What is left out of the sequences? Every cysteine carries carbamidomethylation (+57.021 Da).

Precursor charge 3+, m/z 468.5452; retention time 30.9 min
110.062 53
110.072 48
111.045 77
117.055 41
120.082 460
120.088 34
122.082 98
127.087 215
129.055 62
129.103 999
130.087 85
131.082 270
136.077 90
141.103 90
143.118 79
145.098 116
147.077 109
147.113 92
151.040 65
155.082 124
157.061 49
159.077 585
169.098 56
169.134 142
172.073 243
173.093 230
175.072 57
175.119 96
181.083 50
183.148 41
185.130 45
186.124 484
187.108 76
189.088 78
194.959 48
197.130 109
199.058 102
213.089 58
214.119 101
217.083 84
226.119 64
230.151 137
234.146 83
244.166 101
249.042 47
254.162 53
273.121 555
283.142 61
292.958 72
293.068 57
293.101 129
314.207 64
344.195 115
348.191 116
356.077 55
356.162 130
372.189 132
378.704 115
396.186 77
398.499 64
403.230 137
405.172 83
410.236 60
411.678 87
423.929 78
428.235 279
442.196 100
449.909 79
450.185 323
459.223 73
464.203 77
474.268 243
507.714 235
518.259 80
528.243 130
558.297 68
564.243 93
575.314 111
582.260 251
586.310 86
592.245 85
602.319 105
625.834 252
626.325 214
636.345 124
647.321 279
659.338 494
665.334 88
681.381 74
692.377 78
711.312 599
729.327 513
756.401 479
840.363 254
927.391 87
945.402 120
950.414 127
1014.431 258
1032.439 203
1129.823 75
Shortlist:
* TGNVSSEFSM(ox)NSK - very high
Modified residues: oxidation on M10; Error: +7.3 ppm; Bonds covered: 9 of 12; Protein: Myosin light chain kinase 2, skeletal/cardiac muscle (MYLK2, Q9H1R3); Residues: 276-288; Organism: Homo sapiens; Observed mass: 1402.614 Da; Residues the ladder does not order: T1-G2, S6-E7, S9-M10
Ions assigned:
120.082	imm(F)
129.103	y1-H2O
130.087	y1-NH3
131.082	a2
147.113	y1
159.077	b2
234.146	y2
273.121	b3
344.195	a4
348.191	y3
356.162	y6-H2O++
372.189	b4
442.196	b5-NH3
459.223	b5
464.203	y8-H2O++
507.714	y9-H2O++
518.259	y5-CH4SO
528.243	b6-H2O
564.243	y5-H2O
582.260	y5
711.312	y6-H2O
729.327	y6
840.363	y7-H2O
927.391	y8-H2O
945.402	y8
1014.431	y9-H2O
1032.439	y9

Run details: Sample origin: Homo sapiens. Proteins were proteolysed with trypsin. The fragments were produced by HCD.